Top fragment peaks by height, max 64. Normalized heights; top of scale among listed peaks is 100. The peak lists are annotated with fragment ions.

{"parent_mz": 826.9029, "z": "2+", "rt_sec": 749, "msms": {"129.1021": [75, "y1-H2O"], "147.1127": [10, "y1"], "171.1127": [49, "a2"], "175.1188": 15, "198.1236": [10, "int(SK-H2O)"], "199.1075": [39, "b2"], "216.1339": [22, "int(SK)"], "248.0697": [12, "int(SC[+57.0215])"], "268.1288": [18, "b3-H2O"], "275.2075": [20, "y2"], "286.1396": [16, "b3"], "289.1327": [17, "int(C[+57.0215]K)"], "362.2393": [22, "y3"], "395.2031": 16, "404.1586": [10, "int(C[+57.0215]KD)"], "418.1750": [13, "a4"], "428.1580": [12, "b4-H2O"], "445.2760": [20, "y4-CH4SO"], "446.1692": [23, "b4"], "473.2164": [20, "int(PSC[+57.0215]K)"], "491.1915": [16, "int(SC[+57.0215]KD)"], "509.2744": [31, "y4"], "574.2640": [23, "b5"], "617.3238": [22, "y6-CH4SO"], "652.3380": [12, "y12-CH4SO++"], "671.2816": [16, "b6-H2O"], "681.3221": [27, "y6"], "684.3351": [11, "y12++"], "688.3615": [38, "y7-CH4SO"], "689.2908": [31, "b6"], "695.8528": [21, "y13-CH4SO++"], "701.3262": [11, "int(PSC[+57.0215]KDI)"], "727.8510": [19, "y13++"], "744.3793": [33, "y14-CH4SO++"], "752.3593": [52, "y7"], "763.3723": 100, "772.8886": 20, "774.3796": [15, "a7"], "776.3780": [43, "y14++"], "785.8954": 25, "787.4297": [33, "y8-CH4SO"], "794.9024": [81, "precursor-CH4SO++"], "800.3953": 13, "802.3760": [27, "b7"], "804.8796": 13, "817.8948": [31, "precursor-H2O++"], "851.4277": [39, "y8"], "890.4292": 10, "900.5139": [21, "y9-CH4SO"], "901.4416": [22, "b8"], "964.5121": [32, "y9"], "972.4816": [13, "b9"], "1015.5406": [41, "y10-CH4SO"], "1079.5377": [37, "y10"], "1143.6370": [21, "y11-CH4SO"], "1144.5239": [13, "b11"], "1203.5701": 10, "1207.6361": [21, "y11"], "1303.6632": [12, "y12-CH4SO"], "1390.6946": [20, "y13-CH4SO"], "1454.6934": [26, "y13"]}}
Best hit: TPSC[+57.0215]KDIVAGDM[+15.9949]SKK [0.99]
Mods: carbamidomethylation on C4 and oxidation on M12 | Formula: C67H117N19O25S2 | Theoretical neutral mass: 1651.7909 Da | Precursor mass error: +0.2 ppm | Share of listed intensity explained: 86% | Source protein: Lymphocyte-specific protein 1 (LSP1, P33241) | Position in protein: 280-294 | Organism: Homo sapiens | Neutral mass: 1651.791 Da

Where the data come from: Species sampled: Homo sapiens. Experimental condition: clinical group: histologically normal; time: adult; material: natural killer cells; extract: basic reversed-phase peptide fractionation; method: basic reversed-phase fractionation, LTQ Orbitrap Elite; fraction: 18. The sample was digested using trypsin. The fragmentation method was HCD.